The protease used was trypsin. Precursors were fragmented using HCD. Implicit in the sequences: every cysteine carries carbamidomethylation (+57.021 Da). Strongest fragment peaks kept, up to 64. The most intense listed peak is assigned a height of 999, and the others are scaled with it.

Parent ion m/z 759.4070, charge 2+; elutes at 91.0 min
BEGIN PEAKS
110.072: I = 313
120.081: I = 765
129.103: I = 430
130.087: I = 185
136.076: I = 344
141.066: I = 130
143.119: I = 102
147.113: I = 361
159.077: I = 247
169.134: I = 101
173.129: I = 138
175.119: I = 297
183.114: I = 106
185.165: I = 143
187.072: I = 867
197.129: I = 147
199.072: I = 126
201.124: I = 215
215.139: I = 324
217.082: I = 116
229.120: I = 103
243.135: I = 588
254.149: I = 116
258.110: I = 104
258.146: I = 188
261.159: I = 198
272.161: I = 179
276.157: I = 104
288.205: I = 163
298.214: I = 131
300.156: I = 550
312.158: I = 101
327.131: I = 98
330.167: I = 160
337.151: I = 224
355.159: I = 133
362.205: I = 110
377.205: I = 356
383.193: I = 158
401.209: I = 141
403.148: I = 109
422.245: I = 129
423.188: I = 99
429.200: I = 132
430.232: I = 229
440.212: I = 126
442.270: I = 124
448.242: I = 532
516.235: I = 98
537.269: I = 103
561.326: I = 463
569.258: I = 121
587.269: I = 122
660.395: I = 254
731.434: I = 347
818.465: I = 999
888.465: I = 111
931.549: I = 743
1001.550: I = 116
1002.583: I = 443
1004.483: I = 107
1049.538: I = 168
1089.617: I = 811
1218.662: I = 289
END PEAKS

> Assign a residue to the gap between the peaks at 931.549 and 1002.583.
A difference of 71.034 is observed; it matches alanine (A), residue mass 71.037.

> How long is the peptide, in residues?
15 residues.

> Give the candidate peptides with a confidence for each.
GELESALSAVIATEK, confident

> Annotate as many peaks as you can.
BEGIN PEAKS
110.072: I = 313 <none>
120.081: I = 765 <none>
129.103: I = 430 <y1-18>
130.087: I = 185 <y1-17>
136.076: I = 344 <none>
141.066: I = 130 <none>
143.119: I = 102 <none>
147.113: I = 361 <y1>
159.077: I = 247 <a2>
169.134: I = 101 <none>
173.129: I = 138 <internal-LS-28>
175.119: I = 297 <none>
183.114: I = 106 <internal-LS-18>
185.165: I = 143 <none>
187.072: I = 867 <b2>
197.129: I = 147 <none>
199.072: I = 126 <internal-ES-18>
201.124: I = 215 <internal-LS>
215.139: I = 324 <internal-EL-28>
217.082: I = 116 <internal-ES>
229.120: I = 103 <none>
243.135: I = 588 <internal-EL>
254.149: I = 116 <none>
258.110: I = 104 <none>
258.146: I = 188 <y2-18>
261.159: I = 198 <none>
272.161: I = 179 <a3>
276.157: I = 104 <y2>
288.205: I = 163 <none>
298.214: I = 131 <none>
300.156: I = 550 <b3>
312.158: I = 101 <internal-LES-18>
327.131: I = 98 <none>
330.167: I = 160 <internal-LES>
337.151: I = 224 <none>
355.159: I = 133 <none>
362.205: I = 110 <none>
377.205: I = 356 <y3>
383.193: I = 158 <none>
401.209: I = 141 <none>
403.148: I = 109 <none>
422.245: I = 129 <none>
423.188: I = 99 <none>
429.200: I = 132 <b4>
430.232: I = 229 <y4-18>
440.212: I = 126 <none>
442.270: I = 124 <none>
448.242: I = 532 <y4>
516.235: I = 98 <b5>
537.269: I = 103 <none>
561.326: I = 463 <y5>
569.258: I = 121 <b6-18>
587.269: I = 122 <b6>
660.395: I = 254 <y6>
731.434: I = 347 <y7>
818.465: I = 999 <y8>
888.465: I = 111 <none>
931.549: I = 743 <y9>
1001.550: I = 116 <none>
1002.583: I = 443 <y10>
1004.483: I = 107 <none>
1049.538: I = 168 <none>
1089.617: I = 811 <y11>
1218.662: I = 289 <y12>
END PEAKS

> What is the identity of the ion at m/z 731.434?
The annotation at m/z 731.434 is y7, which stands for the last 7 residues (AVIATEK), charge 1+.

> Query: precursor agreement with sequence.
With a calculated m/z of 759.4065, the error comes to +0.7 ppm.